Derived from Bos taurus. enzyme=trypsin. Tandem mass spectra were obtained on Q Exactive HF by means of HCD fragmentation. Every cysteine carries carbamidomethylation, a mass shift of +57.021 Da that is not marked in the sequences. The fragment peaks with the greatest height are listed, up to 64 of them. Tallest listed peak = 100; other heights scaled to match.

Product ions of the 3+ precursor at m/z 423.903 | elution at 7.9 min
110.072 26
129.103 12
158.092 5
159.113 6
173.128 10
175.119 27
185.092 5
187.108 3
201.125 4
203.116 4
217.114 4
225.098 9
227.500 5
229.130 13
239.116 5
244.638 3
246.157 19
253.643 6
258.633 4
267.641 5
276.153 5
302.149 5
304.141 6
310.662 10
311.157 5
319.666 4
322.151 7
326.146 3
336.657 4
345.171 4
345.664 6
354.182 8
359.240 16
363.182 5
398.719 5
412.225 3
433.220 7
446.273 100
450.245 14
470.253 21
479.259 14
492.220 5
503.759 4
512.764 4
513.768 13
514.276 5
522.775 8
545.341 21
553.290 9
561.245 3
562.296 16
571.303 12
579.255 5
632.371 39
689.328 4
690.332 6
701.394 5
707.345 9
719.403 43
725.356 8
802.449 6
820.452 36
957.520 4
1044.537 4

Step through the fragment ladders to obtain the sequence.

The precursor sits at m/z 423.903 with charge 3+, so the neutral mass is 1268.687 Da.

Beginning at water plus a proton (19.018), read the y ions from the C-terminus:
y1 175.119: +156.101 = R
y2 246.157: +71.038 = A
y3 359.240: +113.083 = L/I
y4 446.273: +87.033 = S
y5 545.341: +99.068 = V
y6 632.371: +87.030 = S
y7 719.403: +87.032 = S
y8 820.452: +101.049 = T
y9 957.520: +137.068 = H
y10 1044.537: +87.017 = S
From the last y ion to the intact peptide (MH+): 225.16 = possibly K + P

In the b series, reading runs from the N-terminus and begins at a proton (1.007):
b 450.245: +449.238 = an open gap
b 725.356: +275.111 = possibly F + Q, or K + M(+15.99), or M(+15.99) + Q

The steps fix [225.16 Da]SHTSSVSLAR, where a mass stands for residues that they leave open. I and L are not distinguished.

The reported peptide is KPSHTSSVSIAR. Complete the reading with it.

225.16 = KP (calculated 225.148)
Total: 1268.684 Da calculated, 1268.687 Da from the precursor.

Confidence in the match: 99%
Interpreted peaks:
y1	175.119
y2	246.157
y3	359.240
y4	446.273
y5	545.341
y6	632.371
y7	719.403
y8	820.452
y9	957.520
y9 2+	479.259
y10	1044.537
y10 2+	522.775
y11 2+	571.303
b4	450.245
b5 2+	276.153
b6 2+	319.666
b7	725.356
b7 2+	363.182
y1-NH3	158.092
y2-NH3	229.130
y7-H2O	701.394
y8-H2O	802.449
y9-H2O 2+	470.253
y10-H2O 2+	513.768
y11-H2O 2+	562.296
b4-NH3	433.220
b4-NH3 2+	217.114
b5-NH3 2+	267.641
b6-H2O 2+	310.662
b6-NH3 2+	311.157
b7-H2O	707.345
b7-H2O 2+	354.182
internal-SV-CO	159.113
internal-SI-CO	173.128
internal-PS	185.092
internal-SV	187.108
internal-SI	201.125
internal-SH	225.098
internal-HT	239.116
internal-PSH-H2O	304.141
internal-PSH	322.151
internal-SHT	326.146
immonium H	110.072